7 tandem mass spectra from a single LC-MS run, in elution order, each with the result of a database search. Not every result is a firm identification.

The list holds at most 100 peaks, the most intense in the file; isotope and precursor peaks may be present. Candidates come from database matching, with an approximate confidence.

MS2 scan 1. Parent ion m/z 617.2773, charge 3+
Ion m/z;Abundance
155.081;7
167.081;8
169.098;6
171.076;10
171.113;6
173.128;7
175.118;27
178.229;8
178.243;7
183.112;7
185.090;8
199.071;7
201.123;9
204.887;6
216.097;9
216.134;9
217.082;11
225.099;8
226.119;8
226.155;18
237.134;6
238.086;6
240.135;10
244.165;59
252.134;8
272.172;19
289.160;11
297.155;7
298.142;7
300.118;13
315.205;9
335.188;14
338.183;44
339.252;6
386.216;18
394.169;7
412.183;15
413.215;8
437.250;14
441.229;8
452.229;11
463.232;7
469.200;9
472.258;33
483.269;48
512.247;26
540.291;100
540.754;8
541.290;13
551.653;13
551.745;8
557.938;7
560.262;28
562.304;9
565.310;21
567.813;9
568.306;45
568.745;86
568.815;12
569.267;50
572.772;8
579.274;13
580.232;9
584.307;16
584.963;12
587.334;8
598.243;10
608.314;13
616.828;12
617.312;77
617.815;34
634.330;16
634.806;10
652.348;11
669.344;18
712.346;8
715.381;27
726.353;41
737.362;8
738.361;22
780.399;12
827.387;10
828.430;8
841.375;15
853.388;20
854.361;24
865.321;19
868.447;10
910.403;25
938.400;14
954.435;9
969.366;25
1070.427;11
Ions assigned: 173.128 a2 | 183.112 b2-H2O | 201.123 b2 | 226.155 y2-H2O | 244.165 y2 | 338.183 b3 | 437.250 b4 | 441.229 b8 2+ | 452.229 int SHVQ | 472.258 y4 | 565.310 b5 | 634.330 b6-H2O | 652.348 b6 | 780.399 b7 | 854.361 y8 | 969.366 y9 | 1070.427 y10
Candidate: LSHVQSQTN(deam)GGT(ph)SPMPK
Reliability: 0.90
Chemical formula: C73H121N22O30PS | Mass error: +1.3 ppm | Bond coverage: 10 of 16 | Organism: Mus musculus

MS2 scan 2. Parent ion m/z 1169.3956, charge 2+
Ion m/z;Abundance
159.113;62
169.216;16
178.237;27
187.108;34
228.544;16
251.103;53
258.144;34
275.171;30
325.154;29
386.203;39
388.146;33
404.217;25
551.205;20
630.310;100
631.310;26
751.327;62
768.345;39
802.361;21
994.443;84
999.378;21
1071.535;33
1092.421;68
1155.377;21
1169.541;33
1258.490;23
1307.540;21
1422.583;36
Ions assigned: 159.113 a2 | 187.108 b2 | 251.103 int YS | 258.144 y2-NH3 | 275.171 y2 | 386.203 y3-H2O | 388.146 int SGQD | 404.217 y3 | 630.310 y5 | 631.310 y5 isotope | 1092.421 y9-H3PO4
Candidate: SVYSGQDDES(ph)PES(ph)S(ph)PEEQK
Reliability: 0.60
Runners-up: SVYS(ph)GQDDESPES(ph)S(ph)PEEQK (confidence 0.10)
These differ only in where the modification sits.

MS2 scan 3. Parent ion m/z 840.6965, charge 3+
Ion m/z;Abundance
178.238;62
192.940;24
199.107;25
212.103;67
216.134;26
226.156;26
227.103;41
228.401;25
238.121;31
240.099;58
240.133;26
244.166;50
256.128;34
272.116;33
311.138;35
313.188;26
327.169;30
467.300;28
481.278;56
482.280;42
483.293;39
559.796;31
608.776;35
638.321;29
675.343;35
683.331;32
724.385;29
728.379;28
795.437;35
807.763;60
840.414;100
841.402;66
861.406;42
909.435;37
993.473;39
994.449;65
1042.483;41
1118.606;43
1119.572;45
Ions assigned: 216.134 y4 2+ | 675.343 y6 | 861.406 y8 | 1042.483 b9
Candidate: IGKHFQDSEFSS(ph)SQGEDENVAK isolated at M+1
Reliability: 0.20
Runners-up: IGKHFQDSEFSSS(ph)QGEDENVAK isolated at M+1 (confidence 0.15); IGKHFQDSEFS(ph)SSQGEDENVAK isolated at M+1 (confidence 0.10)
These differ only in where the modification sits.

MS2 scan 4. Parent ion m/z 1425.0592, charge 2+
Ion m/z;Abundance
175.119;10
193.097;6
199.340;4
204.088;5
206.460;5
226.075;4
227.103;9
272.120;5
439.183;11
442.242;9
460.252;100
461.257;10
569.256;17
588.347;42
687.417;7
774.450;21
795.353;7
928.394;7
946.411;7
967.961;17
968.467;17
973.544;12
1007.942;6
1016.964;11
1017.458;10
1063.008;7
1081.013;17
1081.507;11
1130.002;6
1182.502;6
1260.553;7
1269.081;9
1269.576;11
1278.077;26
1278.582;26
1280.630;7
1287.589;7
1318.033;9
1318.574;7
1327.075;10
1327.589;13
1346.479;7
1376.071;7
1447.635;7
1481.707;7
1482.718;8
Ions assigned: 175.119 y1 | 193.097 a2 | 227.103 int PE | 439.183 int PEPD | 442.242 y4-H2O | 460.252 y4 | 461.257 y4 isotope | 569.256 int PDIQD | 588.347 y5 | 687.417 y6 | 774.450 y7 | 973.544 y9 | 1376.071 p-H3PO4 2+
Candidate: GYSS(ph)PEPDIQDS(ph)SGS(ph)EAQSVKPSTR
Reliability: 0.15
Runners-up: GYSSPEPDIQDS(ph)S(ph)GS(ph)EAQSVKPSTR (confidence 0.10); GYSS(ph)PEPDIQDSS(ph)GS(ph)EAQSVKPSTR (confidence 0.10); GYSS(ph)PEPDIQDS(ph)S(ph)GSEAQSVKPSTR (confidence 0.10)
These differ only in where the modification sits.

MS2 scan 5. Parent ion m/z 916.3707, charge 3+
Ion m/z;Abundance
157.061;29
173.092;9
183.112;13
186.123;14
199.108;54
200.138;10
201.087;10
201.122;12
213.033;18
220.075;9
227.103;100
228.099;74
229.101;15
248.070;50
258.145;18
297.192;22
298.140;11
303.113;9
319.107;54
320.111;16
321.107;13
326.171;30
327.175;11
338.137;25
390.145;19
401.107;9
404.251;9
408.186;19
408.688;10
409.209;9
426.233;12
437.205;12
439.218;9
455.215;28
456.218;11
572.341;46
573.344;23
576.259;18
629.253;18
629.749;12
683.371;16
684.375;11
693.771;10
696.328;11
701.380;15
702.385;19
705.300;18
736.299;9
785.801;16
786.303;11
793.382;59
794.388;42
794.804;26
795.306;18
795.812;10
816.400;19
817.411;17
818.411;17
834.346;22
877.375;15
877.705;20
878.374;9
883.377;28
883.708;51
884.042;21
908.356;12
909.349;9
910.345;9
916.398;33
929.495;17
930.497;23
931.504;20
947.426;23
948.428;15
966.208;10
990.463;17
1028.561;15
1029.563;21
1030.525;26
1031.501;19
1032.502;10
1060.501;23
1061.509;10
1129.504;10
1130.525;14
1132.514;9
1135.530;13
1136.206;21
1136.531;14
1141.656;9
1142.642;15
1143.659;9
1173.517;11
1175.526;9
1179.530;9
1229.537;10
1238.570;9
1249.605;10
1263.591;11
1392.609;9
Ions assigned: 408.186 b6 2+ | 408.688 b6 2+ isotope | 576.259 y5 | 629.253 b10-H3PO4 2+ | 629.749 b10-H3PO4 2+ isotope | 693.771 b11-H3PO4 2+ | 705.300 y6 | 794.804 b13-H3PO4 2+ | 795.306 b13-H3PO4 2+ isotope | 795.812 b13-H3PO4 2+ 2nd isotope | 834.346 y7 | 883.377 p-H3PO4 3+ | 883.708 p-H3PO4 3+ isotope | 884.042 p-H3PO4 3+ 2nd isotope | 947.426 y8 | 948.428 y8 isotope | 1060.501 y9 | 1061.509 y9 isotope | 1175.526 y10
Candidate: EREREDES(ph)EDESDILEESPC(cam)GR isolated at M+1
Reliability: 0.90
Chemical formula: C103H165N32O52PS | Bond coverage: 7 of 21 | Organism: Mus musculus

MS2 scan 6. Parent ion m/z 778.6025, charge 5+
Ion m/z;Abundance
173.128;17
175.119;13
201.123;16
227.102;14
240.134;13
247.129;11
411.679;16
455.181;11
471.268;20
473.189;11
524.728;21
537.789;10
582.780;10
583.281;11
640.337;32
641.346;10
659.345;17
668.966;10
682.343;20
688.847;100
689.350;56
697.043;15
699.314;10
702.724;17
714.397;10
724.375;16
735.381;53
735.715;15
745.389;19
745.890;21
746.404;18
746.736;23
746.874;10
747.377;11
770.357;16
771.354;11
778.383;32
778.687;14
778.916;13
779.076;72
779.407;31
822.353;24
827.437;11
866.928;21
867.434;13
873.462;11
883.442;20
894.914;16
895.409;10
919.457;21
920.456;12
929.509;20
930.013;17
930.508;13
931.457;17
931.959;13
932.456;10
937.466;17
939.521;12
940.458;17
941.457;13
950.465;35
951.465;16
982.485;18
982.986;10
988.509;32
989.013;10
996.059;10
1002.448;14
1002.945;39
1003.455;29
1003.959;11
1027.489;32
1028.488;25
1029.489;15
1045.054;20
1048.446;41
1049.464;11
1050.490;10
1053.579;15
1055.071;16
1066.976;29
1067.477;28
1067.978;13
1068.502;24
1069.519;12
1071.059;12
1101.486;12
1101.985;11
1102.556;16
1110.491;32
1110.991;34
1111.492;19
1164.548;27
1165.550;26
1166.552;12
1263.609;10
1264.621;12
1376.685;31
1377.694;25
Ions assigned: 175.119 y1 | 537.789 y10 2+ | 640.337 y6 | 641.346 y6 isotope | 745.890 b16-H2O 2+ | 929.509 b19 2+ | 930.013 b19 2+ isotope | 930.508 b19 2+ 2nd isotope
Candidate: GDGLVAPRPGSVAHPPHVIPNS(ph)PPSTPVPHSLPPSPSR isolated at M+1
Reliability: 0.30
Runners-up: GDGLVAPRPGSVAHPPHVIPNSPPST(ph)PVPHSLPPSPSR isolated at M+1 (confidence 0.15); GDGLVAPRPGSVAHPPHVIPNSPPS(ph)TPVPHSLPPSPSR isolated at M+1 (confidence 0.05)
These differ only in where the modification sits.

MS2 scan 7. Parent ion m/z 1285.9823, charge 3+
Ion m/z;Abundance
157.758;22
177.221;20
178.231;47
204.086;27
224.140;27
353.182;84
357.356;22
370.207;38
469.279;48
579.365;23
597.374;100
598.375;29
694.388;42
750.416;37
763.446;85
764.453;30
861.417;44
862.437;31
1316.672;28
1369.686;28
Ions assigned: 224.140 b2-H2O | 353.182 b3-NH3 | 370.207 b3 | 469.279 b4 | 597.374 y5 | 598.375 y5 isotope | 750.416 b7-NH3 | 763.446 y7-H3PO4 | 764.453 y7-H3PO4 isotope | 861.417 y7 | 1316.672 y24 2+
Candidate: QLQVINAMIDPDGTLEALNNMGFPNAILPS(ph)PPKQK isolated at M+1
Reliability: 0.30
Runners-up: QLQVINAMIDPDGTLEALNN(deam)MGFPNAILPS(ph)PPKQK (confidence 0.10); QLQVINAMIDPDGTLEALN(deam)NMGFPNAILPS(ph)PPKQK (confidence 0.10); QLQVINAMIDPDGTLEALNNMGFPN(deam)AILPS(ph)PPKQK (confidence 0.05)
Deamidation and a 13C precursor both add about 1 Da.

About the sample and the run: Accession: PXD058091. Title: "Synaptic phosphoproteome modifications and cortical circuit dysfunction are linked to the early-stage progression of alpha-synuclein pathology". Taxonomy: Mus musculus. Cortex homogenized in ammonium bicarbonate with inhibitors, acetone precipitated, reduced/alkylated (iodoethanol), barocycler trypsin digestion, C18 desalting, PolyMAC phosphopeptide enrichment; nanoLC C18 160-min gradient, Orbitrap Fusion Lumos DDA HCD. Sample conditions: strain: C57; material: sensorimotor cortex homogenate; treatment: monomeric alpha-synuclein (control); time: 3 months post-injection; extract: phosphopeptide enrichment (PolyMAC). Peptides were generated by digestion with trypsin. Spectra were acquired by HCD fragmentation; the instrument was Orbitrap Fusion Lumos.